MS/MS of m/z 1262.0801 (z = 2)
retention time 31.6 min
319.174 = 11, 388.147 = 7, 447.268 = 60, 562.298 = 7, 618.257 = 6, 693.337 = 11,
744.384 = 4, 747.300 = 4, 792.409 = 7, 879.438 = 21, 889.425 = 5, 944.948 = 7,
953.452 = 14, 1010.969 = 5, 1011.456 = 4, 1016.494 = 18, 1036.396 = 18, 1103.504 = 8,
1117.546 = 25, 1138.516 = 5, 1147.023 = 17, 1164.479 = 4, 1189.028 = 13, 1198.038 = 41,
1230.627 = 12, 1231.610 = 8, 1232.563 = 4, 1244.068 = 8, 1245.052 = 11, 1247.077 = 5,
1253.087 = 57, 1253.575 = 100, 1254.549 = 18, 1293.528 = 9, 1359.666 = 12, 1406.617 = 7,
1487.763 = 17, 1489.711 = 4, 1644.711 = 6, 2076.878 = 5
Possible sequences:
1. MVSGQDESSDKEITHSVMDSGRK (prob. 99%)
Modified residues: none
Calculated mass: 2522.1377 Da
Bonds covered: 16 of 22
Source protein: Protein DDI1 homolog 1 (DDI1, Q8WTU0)
Position in protein: 372-394
Protein's organism: Homo sapiens
Peaks accounted for: 1253.575 = p-NH3++ | 447.268 = y4 | 1253.087 = p-H2O++ | 1117.546 = y10 | 879.438 = y8 | 1036.396 = b10 | 1016.494 = y9 | 1147.023 = y21++ | 1487.763 = y13 | 953.452 = y17++ | 1189.028 = b22++ | 1359.666 = y12 | 1230.627 = y11 | 693.337 = y6 | 1293.528 = b12 | 1103.504 = y20++ | 1406.617 = b13 | 792.409 = y7 | 388.147 = internal SGQD | 944.948 = y17-NH3++ | 562.298 = y5 | 618.257 = b6 | 1644.711 = b15 | 2076.878 = b19 | 1138.516 = y21-NH3++ | 1010.969 = y18++ | 744.384 = y13++ | 1164.479 = b11 | 747.300 = b7

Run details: Sample species: Homo sapiens. The peptides come from proteins digested with trypsin. The experiment used HCD for fragmentation.